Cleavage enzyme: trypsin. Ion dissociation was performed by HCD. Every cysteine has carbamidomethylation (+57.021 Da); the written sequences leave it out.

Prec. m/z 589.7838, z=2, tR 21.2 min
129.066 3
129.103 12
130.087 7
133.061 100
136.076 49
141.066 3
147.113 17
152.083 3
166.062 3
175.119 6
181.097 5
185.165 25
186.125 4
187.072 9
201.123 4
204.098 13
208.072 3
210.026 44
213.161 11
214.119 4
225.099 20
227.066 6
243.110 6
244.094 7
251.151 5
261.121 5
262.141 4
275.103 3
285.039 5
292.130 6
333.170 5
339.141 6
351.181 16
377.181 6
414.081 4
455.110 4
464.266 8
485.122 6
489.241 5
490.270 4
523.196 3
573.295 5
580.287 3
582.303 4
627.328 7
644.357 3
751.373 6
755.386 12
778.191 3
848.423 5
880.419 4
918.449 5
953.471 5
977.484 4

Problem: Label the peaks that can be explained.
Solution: 133.06 y1; 261.12 y2; 214.12 b2; 351.18 b3; 464.27 b4; 627.33 b5; 755.39 b6; 918.45 b7; 243.11 y2-H2O; 244.09 y2-NH3; 333.17 b3-H2O; 186.13 a2; 251.15 int(HL); 292.13 int(YQ); 136.08 imm(Y)

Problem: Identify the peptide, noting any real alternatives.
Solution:
- NVHLYQYQN [0.99]